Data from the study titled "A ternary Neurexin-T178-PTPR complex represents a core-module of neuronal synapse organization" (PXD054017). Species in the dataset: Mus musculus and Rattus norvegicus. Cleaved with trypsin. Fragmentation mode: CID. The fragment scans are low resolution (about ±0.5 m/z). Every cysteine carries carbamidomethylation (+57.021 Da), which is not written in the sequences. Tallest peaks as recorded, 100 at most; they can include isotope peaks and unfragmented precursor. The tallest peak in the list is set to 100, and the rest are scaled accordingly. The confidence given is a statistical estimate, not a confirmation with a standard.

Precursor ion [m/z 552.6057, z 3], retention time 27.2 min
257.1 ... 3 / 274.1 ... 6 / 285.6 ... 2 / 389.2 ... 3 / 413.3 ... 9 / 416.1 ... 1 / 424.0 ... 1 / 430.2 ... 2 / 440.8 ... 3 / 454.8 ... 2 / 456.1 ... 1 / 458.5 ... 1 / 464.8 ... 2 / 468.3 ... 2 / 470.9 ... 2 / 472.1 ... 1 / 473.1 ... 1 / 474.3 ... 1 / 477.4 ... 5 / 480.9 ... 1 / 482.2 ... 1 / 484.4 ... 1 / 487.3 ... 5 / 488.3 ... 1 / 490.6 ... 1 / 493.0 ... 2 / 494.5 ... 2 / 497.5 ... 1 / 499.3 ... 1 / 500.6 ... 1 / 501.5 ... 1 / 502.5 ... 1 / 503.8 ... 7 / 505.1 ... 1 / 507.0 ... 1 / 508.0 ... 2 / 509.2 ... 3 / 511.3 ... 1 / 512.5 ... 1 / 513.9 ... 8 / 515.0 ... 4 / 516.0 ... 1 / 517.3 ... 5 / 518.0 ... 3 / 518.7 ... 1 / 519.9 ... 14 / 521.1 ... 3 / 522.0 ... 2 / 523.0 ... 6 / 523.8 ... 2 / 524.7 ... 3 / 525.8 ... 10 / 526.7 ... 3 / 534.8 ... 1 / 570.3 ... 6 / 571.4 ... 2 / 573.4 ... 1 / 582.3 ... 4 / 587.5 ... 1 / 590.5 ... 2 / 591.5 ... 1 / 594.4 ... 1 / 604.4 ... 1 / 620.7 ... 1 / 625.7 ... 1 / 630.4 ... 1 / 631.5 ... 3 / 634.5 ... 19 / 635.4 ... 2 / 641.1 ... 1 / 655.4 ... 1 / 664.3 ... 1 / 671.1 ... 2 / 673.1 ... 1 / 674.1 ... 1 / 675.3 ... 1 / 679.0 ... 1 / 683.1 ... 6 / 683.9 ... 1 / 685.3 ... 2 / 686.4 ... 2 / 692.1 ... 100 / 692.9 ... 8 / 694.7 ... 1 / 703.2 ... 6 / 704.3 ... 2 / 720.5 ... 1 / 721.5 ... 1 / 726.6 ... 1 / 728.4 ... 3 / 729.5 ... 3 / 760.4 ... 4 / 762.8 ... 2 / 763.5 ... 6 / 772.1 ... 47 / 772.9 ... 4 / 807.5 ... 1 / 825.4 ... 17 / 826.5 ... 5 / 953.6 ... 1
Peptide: LCDSQVKPSAPGPGDK
Probability: 99%
Cleavages seen: 7 of 15
From protein: Ubiquitin carboxyl-terminal hydrolase 54 (Usp54, Q8BL06)
Position in protein: 1218-1233
Species: Mus musculus
Assigned peaks:
ion	m/z
b2	274.1
b3	389.2
y9++	413.3
b8++	464.8
y10++	477.4
y6	570.3
y6 isotope	571.4
y13++	634.5
b6-H2O	685.3
y14++	692.1
b6	703.2
b6 isotope	704.3
y8	728.4
y15++	772.1
y9	825.4
y9 isotope	826.5